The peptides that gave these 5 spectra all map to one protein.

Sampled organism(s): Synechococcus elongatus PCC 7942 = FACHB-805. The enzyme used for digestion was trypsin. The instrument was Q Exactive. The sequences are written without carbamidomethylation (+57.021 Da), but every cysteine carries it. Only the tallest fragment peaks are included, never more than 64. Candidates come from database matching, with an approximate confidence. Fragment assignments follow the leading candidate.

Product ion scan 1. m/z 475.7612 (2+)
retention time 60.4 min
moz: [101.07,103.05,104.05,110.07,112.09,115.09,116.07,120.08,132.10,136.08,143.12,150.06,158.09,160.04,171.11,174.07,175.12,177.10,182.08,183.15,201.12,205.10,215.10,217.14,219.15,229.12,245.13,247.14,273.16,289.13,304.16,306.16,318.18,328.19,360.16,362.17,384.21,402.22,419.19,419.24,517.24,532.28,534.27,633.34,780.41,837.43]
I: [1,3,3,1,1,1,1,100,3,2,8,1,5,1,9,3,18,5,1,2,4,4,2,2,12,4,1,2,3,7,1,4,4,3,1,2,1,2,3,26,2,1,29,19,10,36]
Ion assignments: 175.12 [y1], 306.16 [y2], 419.24 [y3], 534.27 [y4], 633.34 [y5], 780.41 [y6], 837.43 [y7], 171.11 [b2], 318.18 [b3], 532.28 [b5], 158.09 [y1-NH3], 289.13 [y2-NH3], 402.22 [y3-NH3], 517.24 [y4-NH3], 143.12 [a2], 177.10 [internal GF-CO], 201.12 [internal DL-CO], 205.10 [internal GF], 215.10 [internal VD], 217.14 [internal LM-CO], 219.15 [internal FV-CO], 229.12 [internal DL], 245.13 [internal LM], 247.14 [internal FV], 304.16 [internal GFV], 328.19 [internal VDL], 360.16 [internal DLM], 362.17 [internal FVD], 419.19 [internal GFVD], 104.05 [imm M], 112.09 [imm R-NH3], 120.08 [imm F]
ID: LGFVDLMR
Match probability: 99%
Next best: none close

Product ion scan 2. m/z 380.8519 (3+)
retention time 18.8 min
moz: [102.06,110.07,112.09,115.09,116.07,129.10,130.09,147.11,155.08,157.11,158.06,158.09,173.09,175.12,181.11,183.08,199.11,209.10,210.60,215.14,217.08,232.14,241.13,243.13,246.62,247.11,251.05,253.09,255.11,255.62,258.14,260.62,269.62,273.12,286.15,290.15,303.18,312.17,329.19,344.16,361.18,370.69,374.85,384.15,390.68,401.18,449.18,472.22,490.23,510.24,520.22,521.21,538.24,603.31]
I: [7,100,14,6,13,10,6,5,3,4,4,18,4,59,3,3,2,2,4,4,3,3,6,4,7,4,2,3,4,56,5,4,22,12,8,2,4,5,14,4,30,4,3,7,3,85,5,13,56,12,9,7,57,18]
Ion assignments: 175.12 [y1], 290.15 [y2], 361.18 [y3], 490.23 [y4], 603.31 [y5], 370.69 [y6 2+], 286.15 [b2], 401.18 [b3], 538.24 [b4], 269.62 [b4 2+], 390.68 [b6 2+], 157.11 [y1-H2O], 158.09 [y1-NH3], 273.12 [y2-NH3], 344.16 [y3-NH3], 472.22 [y4-H2O], 384.15 [b3-NH3], 520.22 [b4-H2O], 521.21 [b4-NH3], 260.62 [b4-H2O 2+], 510.24 [a4], 374.85 [parent-H2O 3+], 215.14 [internal IE-CO], 243.13 [internal IE], 253.09 [internal DH], 102.06 [imm E], 110.07 [imm H], 112.09 [imm R-NH3]
ID: REDHIEADR
Match probability: 99%
Next best: none close

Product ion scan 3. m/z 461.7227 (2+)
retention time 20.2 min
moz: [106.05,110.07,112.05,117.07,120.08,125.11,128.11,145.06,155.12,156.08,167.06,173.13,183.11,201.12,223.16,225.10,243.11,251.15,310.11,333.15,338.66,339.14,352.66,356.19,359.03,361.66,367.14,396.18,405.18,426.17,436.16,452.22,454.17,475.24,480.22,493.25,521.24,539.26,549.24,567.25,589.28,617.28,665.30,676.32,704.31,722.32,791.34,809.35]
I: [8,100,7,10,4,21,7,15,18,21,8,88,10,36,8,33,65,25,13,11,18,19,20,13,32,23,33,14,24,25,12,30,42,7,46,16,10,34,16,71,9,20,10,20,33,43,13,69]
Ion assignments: 106.05 [y1], 243.11 [y2], 356.19 [y3], 493.25 [y4], 665.30 [y6], 333.15 [y6 2+], 722.32 [y7], 361.66 [y7 2+], 809.35 [y8], 405.18 [y8 2+], 201.12 [b2], 567.25 [b6], 225.10 [y2-H2O], 475.24 [y4-H2O], 704.31 [y7-H2O], 352.66 [y7-H2O 2+], 791.34 [y8-H2O], 396.18 [y8-H2O 2+], 183.11 [b2-H2O], 549.24 [b6-H2O], 173.13 [a2], 539.26 [a6], 117.07 [internal SG-CO], 145.06 [internal SG], 223.16 [internal HL-CO], 251.15 [internal HL], 310.11 [internal GDH], 367.14 [internal GGDH], 110.07 [imm H]
ID: LSGGDHLHS
Match probability: 99%
Next best: none close

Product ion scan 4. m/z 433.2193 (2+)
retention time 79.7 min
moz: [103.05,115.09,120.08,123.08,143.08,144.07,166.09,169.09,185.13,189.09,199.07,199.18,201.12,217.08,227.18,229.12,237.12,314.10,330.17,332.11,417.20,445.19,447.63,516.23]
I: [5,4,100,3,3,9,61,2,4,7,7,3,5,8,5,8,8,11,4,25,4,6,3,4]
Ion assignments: 166.09 [y1], 237.12 [y2], 217.08 [b2], 332.11 [b3], 445.19 [b4], 199.07 [b2-H2O], 314.10 [b3-H2O], 189.09 [a2], 417.20 [a4], 115.09 [internal AA-CO], 143.08 [internal AA], 185.13 [internal LA], 199.18 [internal LL-CO], 201.12 [internal DL-CO], 227.18 [internal LL], 229.12 [internal DL], 330.17 [internal TDL], 120.08 [imm F]
ID: DTDLLAAF
Match probability: 98%
Next best: none close

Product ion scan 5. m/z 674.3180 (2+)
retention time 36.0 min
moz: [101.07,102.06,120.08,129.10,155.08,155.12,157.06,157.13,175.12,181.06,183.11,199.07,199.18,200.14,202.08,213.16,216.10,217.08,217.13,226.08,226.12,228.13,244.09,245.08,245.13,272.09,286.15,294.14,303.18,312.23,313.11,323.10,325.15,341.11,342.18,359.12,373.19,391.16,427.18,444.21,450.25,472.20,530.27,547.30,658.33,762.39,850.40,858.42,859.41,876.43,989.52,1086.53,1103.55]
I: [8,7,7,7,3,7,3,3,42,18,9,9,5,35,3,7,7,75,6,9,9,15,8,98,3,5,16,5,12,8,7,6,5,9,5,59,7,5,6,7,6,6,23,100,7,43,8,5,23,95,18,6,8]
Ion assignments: 175.12 [y1], 303.18 [y2], 450.25 [y3], 547.30 [y4], 762.39 [y6], 876.43 [y7], 989.52 [y8], 1103.55 [y9], 245.08 [b2], 359.12 [b3], 472.20 [b4], 286.15 [y2-NH3], 530.27 [y4-NH3], 658.33 [y5-NH3], 373.19 [y6-NH3 2+], 858.42 [y7-H2O], 859.41 [y7-NH3], 1086.53 [y9-NH3], 341.11 [b3-H2O], 217.08 [a2], 444.21 [a4], 200.14 [internal NI-CO], 202.08 [internal NS], 216.10 [internal SQ], 217.13 [internal PF-CO], 226.08 [internal EN-H2O], 226.12 [internal QP], 228.13 [internal NI], 244.09 [internal EN], 245.13 [internal PF], 342.18 [internal NIN], 101.07 [imm Q], 102.06 [imm E], 120.08 [imm F]
ID: DENINSQPFQR
Match probability: 99%
Next best: none close

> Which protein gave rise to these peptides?
Ribulose bisphosphate carboxylase large chain (cbbL, Q31NB3).

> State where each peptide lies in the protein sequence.
DTDLLAAF (30-37), DENINSQPFQR (200-210), LSGGDHLHS (317-325), LGFVDLMR (340-347), REDHIEADR (347-355).

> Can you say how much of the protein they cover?
44 of 472 residues; coverage 9%.